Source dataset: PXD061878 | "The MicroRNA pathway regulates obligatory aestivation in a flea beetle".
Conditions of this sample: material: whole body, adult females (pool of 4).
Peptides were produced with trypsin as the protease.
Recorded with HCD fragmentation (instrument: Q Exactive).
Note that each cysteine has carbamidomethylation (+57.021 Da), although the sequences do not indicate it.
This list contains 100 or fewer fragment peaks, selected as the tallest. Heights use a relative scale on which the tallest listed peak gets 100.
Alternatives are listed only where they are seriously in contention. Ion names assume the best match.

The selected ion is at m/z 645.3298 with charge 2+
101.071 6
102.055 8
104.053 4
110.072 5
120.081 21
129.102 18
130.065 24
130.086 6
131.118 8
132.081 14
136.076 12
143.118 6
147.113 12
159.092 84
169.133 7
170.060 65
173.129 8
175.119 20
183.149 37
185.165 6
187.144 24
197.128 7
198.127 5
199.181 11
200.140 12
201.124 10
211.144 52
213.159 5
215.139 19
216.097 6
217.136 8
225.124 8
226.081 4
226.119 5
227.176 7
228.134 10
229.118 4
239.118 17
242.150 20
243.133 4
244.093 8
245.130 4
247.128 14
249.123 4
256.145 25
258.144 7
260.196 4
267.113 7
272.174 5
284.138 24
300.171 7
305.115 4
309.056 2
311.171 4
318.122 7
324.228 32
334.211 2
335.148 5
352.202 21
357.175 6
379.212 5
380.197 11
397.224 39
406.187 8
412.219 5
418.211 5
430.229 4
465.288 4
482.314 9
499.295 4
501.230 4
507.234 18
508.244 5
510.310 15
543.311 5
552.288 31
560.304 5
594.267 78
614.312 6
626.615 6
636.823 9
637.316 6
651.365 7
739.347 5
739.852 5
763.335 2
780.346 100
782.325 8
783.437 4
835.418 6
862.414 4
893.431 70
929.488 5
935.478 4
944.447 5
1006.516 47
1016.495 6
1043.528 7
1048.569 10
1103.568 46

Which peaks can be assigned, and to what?
159.092: imm(W), 175.119: y1, 183.149: internal-PL-CO, 199.181: internal-LL-CO, 211.144: internal-PL, 227.176: internal-LL, 256.145: a2, 272.174: internal-LW-CO, 284.138: b2, 300.171: internal-LW, 318.122: y2-NH3, 324.228: internal-PLL, 335.148: y2, 379.212: b3-H2O, 397.224: b3, 406.187: y3, 482.314: a4, 507.234: y4, 510.310: b4, 552.288: y9++, 594.267: y5, 780.346: y6, 893.431: y7, 1006.516: y8, 1103.568: y9

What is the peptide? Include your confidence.
  WPLLWSTACR - high

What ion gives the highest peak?
m/z 780.346 is labelled y6, which refers to the last 6 residues (WSTACR), charge 1+.

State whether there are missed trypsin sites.
Zero.

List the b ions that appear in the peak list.
b2, b3 and b4.

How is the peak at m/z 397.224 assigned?
m/z 397.224 = b3; the first 3 residues (WPL), charge 1+.